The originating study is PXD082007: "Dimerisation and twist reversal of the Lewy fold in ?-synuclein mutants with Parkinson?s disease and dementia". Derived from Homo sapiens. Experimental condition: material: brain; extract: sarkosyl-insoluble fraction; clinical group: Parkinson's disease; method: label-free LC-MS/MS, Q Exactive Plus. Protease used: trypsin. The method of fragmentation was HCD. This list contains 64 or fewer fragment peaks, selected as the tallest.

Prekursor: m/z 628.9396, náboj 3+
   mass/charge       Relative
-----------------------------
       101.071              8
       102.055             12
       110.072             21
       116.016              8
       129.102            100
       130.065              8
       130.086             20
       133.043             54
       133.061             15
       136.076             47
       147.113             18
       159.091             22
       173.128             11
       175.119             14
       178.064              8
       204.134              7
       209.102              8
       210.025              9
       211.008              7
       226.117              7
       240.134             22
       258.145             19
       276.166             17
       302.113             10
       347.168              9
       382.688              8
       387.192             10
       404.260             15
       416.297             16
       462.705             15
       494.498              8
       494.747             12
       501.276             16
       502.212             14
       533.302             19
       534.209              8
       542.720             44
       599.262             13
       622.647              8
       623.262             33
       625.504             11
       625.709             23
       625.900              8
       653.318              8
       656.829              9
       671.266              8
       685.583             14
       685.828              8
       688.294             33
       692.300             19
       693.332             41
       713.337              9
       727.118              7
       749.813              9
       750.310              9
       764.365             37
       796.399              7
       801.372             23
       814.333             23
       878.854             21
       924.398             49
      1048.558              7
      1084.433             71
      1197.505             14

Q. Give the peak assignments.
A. imm E = 102.06; imm C(cam) = 133.04; imm W = 159.09; y1 = 175.12; b2-18 = 240.13; b2 = 258.15; y2 = 276.17; int. DW = 302.11; y5^2 = 347.17; y6^2 = 382.69; y3 = 404.26; y7^2 = 462.71; b4 = 502.21; y4 = 533.30; y8-17^2 = 534.21; y8^2 = 542.72; y9^2 = 599.26; p-17^3 = 623.26; b5-17 = 671.27; b5 = 688.29; y10^2 = 692.30; y5 = 693.33; y11^2 = 749.81; y11^2+i = 750.31; y6 = 764.37; b6 = 801.37; y12^2 = 814.33; y13^2 = 878.85; y7 = 924.40; y8 = 1084.43; y9 = 1197.51

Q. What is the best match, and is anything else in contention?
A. KEEDWIC(cam)C(cam)AC(cam)Q(deam)KTR [99%]

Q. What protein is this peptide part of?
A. Myelin-associated oligodendrocyte basic protein (MOBP, Q13875), residues 56 to 69.